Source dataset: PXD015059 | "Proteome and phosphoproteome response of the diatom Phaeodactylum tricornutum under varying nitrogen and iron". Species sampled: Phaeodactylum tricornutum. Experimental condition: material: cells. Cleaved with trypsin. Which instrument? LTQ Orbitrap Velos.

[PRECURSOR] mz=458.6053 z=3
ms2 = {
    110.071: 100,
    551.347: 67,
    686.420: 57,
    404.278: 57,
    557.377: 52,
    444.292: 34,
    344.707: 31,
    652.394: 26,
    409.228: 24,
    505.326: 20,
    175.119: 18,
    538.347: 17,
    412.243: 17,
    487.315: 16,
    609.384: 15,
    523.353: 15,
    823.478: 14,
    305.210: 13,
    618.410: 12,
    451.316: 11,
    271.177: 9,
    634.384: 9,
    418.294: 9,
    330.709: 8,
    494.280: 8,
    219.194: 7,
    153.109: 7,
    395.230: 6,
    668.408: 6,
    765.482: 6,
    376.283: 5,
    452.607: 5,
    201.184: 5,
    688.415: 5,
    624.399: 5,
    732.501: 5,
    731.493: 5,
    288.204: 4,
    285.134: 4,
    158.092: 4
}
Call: (itraq8)-VFHELGVLR
Probability: 90%
Mods: an iTRAQ 8-plex tag on the N-terminus
Chemical formula: C57[13C]7H104N17[15N]O15
Calculated mass: 1372.8134 Da
Precursor mass error: -14.0 ppm
Share of listed intensity explained: 74%
Bond coverage: 8 of 8
From protein: AAA+ ATPase domain-containing protein (PTTT1_LOCUS54, A0A8J9WY71)
Organism: Phaeodactylum tricornutum
Neutral mass: 1372.794 Da
Annotation: imm(H) (110.071), y1-NH3 (158.092), y1 (175.119), y2-NH3 (271.177), internal-FH (285.134), y2 (288.204), tag ion (305.210), b3²⁺ (344.707), a1 (376.283), b1 (404.278), b4²⁺ (409.228), y7²⁺ (412.243), y4 (444.292), precursor-H2O³⁺ (452.607), b6²⁺ (494.280), a2 (523.353), b2 (551.347), y5 (557.377), y6-H2O (668.408), y6 (686.420), b3 (688.415), y7 (823.478)